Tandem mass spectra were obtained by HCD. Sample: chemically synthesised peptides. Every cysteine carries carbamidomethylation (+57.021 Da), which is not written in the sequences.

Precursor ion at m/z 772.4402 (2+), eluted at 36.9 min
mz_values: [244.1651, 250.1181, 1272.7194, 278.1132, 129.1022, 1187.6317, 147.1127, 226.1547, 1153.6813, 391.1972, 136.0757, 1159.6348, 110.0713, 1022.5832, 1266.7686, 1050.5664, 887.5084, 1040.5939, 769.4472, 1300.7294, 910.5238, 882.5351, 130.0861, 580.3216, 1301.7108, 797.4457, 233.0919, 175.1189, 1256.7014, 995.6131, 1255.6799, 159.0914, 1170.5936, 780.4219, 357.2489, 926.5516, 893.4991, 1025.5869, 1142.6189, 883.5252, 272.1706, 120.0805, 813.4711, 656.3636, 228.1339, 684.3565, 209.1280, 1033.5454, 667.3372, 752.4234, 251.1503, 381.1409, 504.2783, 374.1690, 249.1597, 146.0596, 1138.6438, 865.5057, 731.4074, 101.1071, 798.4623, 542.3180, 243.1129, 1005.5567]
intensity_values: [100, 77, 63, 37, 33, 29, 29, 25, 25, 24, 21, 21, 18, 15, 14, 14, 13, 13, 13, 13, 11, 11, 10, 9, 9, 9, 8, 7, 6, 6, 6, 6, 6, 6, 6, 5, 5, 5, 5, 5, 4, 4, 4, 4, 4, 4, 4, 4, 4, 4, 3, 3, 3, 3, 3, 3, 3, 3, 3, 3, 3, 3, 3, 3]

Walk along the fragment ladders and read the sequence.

Converting the precursor at m/z 772.4402 (2+) to neutral mass gives 1542.866 Da.

Here is the y series, read from the C-terminus and starting from water plus a proton (19.018):
y1 147.1127: +128.0949 = K
y2 244.1651: +97.0524 = P
y3 357.2489: +113.0838 = L/I
y ion 813.4711: +456.2222 = residues not identified by this step
y ion 926.5516: +113.0805 = L/I
y ion 1040.5939: +114.0423 = N
y ion 1153.6813: +113.0874 = L/I
y ion 1266.7686: +113.0873 = L/I
Spacing between the final y ion and MH+: 277.10 = a mass that would fit N + Y

The b ladder begins at 1.007 (a proton) and is read from the N-terminus:
b2 278.1132: +277.1059 = a mass that would fit N + Y
b3 391.1972: +113.0840 = L/I
b4 504.2783: +113.0811 = L/I
b6 731.4074: +227.1291 = a mass that would fit A + R, or L/I + N, or Q + V
b7 887.5084: +156.1010 = R
b8 1050.5664: +163.0580 = Y
b9 1187.6317: +137.0653 = H
What is left from the last b ion to MH+ less water: 338.23 = residues not identified by this step

Partial sequence: {277.1059}LLNLRYHLPK. Any L could be I.

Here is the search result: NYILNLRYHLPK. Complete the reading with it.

NY weighs 277.106, for the gap of 277.1059.
The whole peptide comes to 1542.867 Da, against 1542.866 measured.

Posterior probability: 0.99
Explained peaks:
imm(K)	101.1071
imm(H)	110.0713
y1-H2O	129.1022
y1-NH3	130.0861
imm(Y)	136.0757
y1	147.1127
y2-H2O	226.1547
int. LN	228.1339
y2	244.1651
a2	250.1181
int. HL	251.1503
b2	278.1132
y3	357.2489
b3-NH3	374.1690
b3	391.1972
b4	504.2783
b6	731.4074
y6	813.4711
b7	887.5084
y7	926.5516
a8	1022.5832
b8-NH3	1033.5454
y8	1040.5939
b8	1050.5664
y9	1153.6813
a9	1159.6348
b9-NH3	1170.5936
b9	1187.6317
y10	1266.7686